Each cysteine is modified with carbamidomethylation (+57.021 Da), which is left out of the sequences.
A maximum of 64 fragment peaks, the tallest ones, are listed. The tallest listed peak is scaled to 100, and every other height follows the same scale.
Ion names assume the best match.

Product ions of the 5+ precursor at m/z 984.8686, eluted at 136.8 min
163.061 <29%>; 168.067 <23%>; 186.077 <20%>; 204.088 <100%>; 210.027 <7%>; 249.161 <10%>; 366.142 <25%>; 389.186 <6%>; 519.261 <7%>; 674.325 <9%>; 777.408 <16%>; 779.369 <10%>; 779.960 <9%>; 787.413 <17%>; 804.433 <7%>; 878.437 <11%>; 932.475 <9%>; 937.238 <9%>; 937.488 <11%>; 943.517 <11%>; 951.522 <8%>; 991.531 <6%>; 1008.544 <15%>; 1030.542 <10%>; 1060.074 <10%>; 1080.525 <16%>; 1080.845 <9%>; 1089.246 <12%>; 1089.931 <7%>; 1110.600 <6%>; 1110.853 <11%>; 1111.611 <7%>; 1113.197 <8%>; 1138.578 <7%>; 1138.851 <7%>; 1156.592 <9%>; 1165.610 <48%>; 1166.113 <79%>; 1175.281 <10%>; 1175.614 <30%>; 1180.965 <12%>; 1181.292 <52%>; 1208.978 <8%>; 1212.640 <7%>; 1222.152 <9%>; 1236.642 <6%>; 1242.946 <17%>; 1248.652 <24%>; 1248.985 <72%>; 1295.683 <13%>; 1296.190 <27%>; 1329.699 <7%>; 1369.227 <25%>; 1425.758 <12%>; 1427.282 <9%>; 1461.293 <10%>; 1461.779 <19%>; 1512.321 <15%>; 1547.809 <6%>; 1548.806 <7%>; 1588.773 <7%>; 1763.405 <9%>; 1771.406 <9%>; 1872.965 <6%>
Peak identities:
  1425.76 y12
  1165.61 y20²⁺
  777.41 y20³⁺
  1222.15 y21²⁺ +L
  1295.68 y22²⁺ +F
  1369.23 y23²⁺ +F
  1461.29 y25²⁺ +AI
  519.26 b5
  804.43 b8 +TAI
  1236.64 b22²⁺
  1156.59 y20-H2O²⁺
  674.33 b7-NH3
  787.41 b8-NH3
  249.16 a2
  168.07 oxonium HexNAc-2H2O
  186.08 oxonium HexNAc-H2O
  204.09 oxonium HexNAc
  366.14 oxonium HexHexNAc
  1180.97 Y0³⁺
  1248.65 Y1³⁺
  1166.11 y20²⁺ M+1
  1181.29 Y0³⁺ M+1
  1248.99 Y1³⁺ M+1
  1296.19 y22²⁺ M+1
Sequence: YLGN(HexNAc2Hex6)ATAIFFLPDEGKLQHLENELTHDIITK isolated at M+1 - 0.90
Chemical formula: C214H336N42O89; Theoretical neutral mass: 4918.3057 Da; Intensity explained: 60%; Bonds covered: 8 of 30; Species: Homo sapiens; Precursor neutral mass: 4919.307 Da (M+1 peak)

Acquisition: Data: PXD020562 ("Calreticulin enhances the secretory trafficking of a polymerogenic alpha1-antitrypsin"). The sample material stems from Homo sapiens. The sample: strain: Huh7.5; material: hepatoma cells; treatment: transfected with eYFP-ATZ; extract: GFP-Trap pull-down of eYFP-ATZ. The protein sample was treated with trypsin for digestion. Fragmentation technique: HCD.